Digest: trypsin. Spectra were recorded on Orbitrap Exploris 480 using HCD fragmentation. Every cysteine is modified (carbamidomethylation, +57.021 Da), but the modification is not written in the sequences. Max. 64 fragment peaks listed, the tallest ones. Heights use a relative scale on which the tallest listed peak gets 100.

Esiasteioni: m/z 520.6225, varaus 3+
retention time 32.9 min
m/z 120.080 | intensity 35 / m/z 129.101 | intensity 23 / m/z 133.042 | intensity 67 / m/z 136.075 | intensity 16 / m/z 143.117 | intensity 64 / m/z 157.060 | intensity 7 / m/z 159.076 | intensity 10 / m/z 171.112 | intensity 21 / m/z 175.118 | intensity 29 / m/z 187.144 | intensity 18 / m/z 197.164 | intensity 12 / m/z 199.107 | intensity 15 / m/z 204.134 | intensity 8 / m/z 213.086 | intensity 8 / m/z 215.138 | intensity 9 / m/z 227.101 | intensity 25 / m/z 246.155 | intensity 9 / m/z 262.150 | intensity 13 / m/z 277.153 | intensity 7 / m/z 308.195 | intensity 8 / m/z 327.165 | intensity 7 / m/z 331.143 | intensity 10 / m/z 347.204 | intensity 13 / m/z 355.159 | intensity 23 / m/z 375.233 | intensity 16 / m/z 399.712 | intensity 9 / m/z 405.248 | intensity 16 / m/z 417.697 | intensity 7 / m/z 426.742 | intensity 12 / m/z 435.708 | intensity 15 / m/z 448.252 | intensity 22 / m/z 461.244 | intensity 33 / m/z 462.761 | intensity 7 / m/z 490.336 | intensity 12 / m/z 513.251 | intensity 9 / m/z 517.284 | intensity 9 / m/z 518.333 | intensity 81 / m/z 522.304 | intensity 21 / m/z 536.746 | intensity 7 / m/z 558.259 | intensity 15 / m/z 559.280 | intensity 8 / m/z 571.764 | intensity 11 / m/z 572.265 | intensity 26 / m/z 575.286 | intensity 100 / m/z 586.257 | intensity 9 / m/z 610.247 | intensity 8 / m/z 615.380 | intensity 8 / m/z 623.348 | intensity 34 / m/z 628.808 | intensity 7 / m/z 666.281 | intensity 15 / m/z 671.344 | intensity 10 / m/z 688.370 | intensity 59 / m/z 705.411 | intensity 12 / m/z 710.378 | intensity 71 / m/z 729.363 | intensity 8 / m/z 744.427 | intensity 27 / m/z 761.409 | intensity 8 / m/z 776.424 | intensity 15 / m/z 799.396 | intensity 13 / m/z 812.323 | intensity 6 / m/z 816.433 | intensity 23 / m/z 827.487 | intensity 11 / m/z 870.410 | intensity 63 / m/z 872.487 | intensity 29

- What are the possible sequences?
  KYLLPEQLNNTAR, probability 99%

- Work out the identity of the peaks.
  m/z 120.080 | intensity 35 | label ? / m/z 129.101 | intensity 23 | label ? / m/z 133.042 | intensity 67 | label ? / m/z 136.075 | intensity 16 | label imm(Y) / m/z 143.117 | intensity 64 | label ? / m/z 157.060 | intensity 7 | label ? / m/z 159.076 | intensity 10 | label ? / m/z 171.112 | intensity 21 | label ? / m/z 175.118 | intensity 29 | label y1 / m/z 187.144 | intensity 18 | label ? / m/z 197.164 | intensity 12 | label ? / m/z 199.107 | intensity 15 | label ? / m/z 204.134 | intensity 8 | label ? / m/z 213.086 | intensity 8 | label ? / m/z 215.138 | intensity 9 | label ? / m/z 227.101 | intensity 25 | label ? / m/z 246.155 | intensity 9 | label y2 / m/z 262.150 | intensity 13 | label ? / m/z 277.153 | intensity 7 | label ? / m/z 308.195 | intensity 8 | label b5++ / m/z 327.165 | intensity 7 | label ? / m/z 331.143 | intensity 10 | label ? / m/z 347.204 | intensity 13 | label y3 / m/z 355.159 | intensity 23 | label int(PEQ) / m/z 375.233 | intensity 16 | label ? / m/z 399.712 | intensity 9 | label y7-H2O++ / m/z 405.248 | intensity 16 | label b3 / m/z 417.697 | intensity 7 | label ? / m/z 426.742 | intensity 12 | label ? / m/z 435.708 | intensity 15 | label ? / m/z 448.252 | intensity 22 | label ? / m/z 461.244 | intensity 33 | label y4 / m/z 462.761 | intensity 7 | label ? / m/z 490.336 | intensity 12 | label a4 / m/z 513.251 | intensity 9 | label y9-NH3++ / m/z 517.284 | intensity 9 | label ? / m/z 518.333 | intensity 81 | label b4 / m/z 522.304 | intensity 21 | label ? / m/z 536.746 | intensity 7 | label ? / m/z 558.259 | intensity 15 | label y5-NH3 / m/z 559.280 | intensity 8 | label ? / m/z 571.764 | intensity 11 | label ? / m/z 572.265 | intensity 26 | label ? / m/z 575.286 | intensity 100 | label y5 / m/z 586.257 | intensity 9 | label ? / m/z 610.247 | intensity 8 | label ? / m/z 615.380 | intensity 8 | label b5 / m/z 623.348 | intensity 34 | label ? / m/z 628.808 | intensity 7 | label ? / m/z 666.281 | intensity 15 | label ? / m/z 671.344 | intensity 10 | label y6-NH3 / m/z 688.370 | intensity 59 | label y6 / m/z 705.411 | intensity 12 | label ? / m/z 710.378 | intensity 71 | label ? / m/z 729.363 | intensity 8 | label ? / m/z 744.427 | intensity 27 | label b6 / m/z 761.409 | intensity 8 | label ? / m/z 776.424 | intensity 15 | label ? / m/z 799.396 | intensity 13 | label y7-NH3 / m/z 812.323 | intensity 6 | label ? / m/z 816.433 | intensity 23 | label y7 / m/z 827.487 | intensity 11 | label ? / m/z 870.410 | intensity 63 | label ? / m/z 872.487 | intensity 29 | label b7

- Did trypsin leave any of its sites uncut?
  Yes; the enzyme missed 1, after K1.